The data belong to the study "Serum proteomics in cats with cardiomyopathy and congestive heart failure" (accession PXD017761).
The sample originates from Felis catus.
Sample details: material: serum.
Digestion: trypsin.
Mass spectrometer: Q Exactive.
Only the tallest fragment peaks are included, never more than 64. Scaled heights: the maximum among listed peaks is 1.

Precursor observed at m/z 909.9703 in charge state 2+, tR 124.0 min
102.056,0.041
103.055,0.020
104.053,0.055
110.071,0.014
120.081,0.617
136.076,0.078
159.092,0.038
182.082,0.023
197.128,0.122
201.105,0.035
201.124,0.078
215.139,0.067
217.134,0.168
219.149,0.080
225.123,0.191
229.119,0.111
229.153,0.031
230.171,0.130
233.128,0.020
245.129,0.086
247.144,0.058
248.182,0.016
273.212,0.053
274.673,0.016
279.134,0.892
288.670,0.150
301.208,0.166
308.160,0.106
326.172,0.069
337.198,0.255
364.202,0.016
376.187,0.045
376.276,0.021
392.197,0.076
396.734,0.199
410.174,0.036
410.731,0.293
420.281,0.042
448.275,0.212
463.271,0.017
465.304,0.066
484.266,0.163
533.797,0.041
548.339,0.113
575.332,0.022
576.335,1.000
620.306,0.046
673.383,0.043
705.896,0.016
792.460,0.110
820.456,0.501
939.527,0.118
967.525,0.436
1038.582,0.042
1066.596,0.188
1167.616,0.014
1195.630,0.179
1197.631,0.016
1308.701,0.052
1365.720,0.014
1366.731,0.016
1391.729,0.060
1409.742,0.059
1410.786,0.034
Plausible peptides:
- [TMT6plex]-AFQPFFVELTMPY (prob. 99%)
Elemental formula: C87[13C]4H128N15[15N]O21S; Precursor error: -0.3 ppm; Bond coverage: 11 of 12; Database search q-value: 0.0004; Protein: Alpha-2-macroglobulin (A2M, A0ABI7YCN6); Location: 780-792; Precursor neutral mass: 1817.926 Da; Peptide ends: one end was not made by the enzyme; Residues whose order the peaks leave open: L9-T10
Peak assignments: 102.056 E immonium, 104.053 M immonium, 120.081 F immonium, 136.076 Y immonium, 182.082 y1, 197.128 LT-H2O internal, 201.124 VE-CO internal, 215.139 LT internal, 217.134 PF-CO internal, 219.149 FV-CO internal, 229.119 VE internal, 230.171 cleaved tag, 245.129 PF internal, 247.144 FV internal, 273.212 a1, 279.134 y2, 301.208 b1, 376.187 FVE internal, 392.197 PFF internal, 410.174 y3, 420.281 a2, 448.275 b2, 548.339 a3, 576.335 b3, 620.306 PFFVE internal, 673.383 b4, 792.460 a5, 820.456 b5, 939.527 a6, 967.525 b6, 1066.596 b7, 1195.630 b8